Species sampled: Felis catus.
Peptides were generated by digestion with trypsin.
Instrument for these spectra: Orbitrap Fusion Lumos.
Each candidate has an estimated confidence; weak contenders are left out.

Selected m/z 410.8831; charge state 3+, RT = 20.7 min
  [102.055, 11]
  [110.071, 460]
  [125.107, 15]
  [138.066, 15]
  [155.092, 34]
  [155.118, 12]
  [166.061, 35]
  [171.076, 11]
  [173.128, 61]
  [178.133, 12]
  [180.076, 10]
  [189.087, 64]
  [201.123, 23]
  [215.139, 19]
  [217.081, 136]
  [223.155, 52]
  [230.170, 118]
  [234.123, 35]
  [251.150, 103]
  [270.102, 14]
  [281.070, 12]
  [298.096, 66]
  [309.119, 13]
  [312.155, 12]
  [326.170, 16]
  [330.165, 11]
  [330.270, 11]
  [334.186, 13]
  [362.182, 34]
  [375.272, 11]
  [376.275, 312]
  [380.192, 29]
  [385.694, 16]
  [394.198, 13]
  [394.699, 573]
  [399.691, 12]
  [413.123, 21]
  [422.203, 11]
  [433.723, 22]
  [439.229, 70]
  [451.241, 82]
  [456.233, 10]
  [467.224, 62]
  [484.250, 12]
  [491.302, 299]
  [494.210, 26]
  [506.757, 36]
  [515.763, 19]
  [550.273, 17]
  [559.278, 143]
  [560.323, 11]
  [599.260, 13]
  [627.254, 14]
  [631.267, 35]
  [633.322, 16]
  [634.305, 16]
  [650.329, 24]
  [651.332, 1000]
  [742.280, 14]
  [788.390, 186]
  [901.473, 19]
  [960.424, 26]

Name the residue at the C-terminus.
K = lysine.

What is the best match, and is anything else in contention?
LSELHC[+57.0215]DK[+229.1629], almost certain

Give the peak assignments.
102.055 -> imm(E), 110.071 -> imm(H), 173.128 -> a2, 189.087 -> internal SE-CO, 201.123 -> b2, 217.081 -> internal SE, 223.155 -> internal LH-CO, 230.170 -> cleaved tag, 251.150 -> internal LH, 270.102 -> internal HC[+57.0215]-CO, 298.096 -> internal HC[+57.0215], 312.155 -> b3-H2O, 326.170 -> y3(2+), 330.165 -> b3, 362.182 -> internal ELH-H2O, 376.275 -> y1, 380.192 -> internal ELH, 385.694 -> y4-H2O(2+), 394.699 -> y4(2+), 413.123 -> internal HC[+57.0215]D, 451.241 -> y5(2+), 467.224 -> internal SELH, 491.302 -> y2, 506.757 -> y6-H2O(2+), 515.763 -> y6(2+), 550.273 -> y7-H2O(2+), 559.278 -> y7(2+), 633.322 -> y3-H2O, 634.305 -> y3-NH3, 651.332 -> y3, 788.390 -> y4, 901.473 -> y5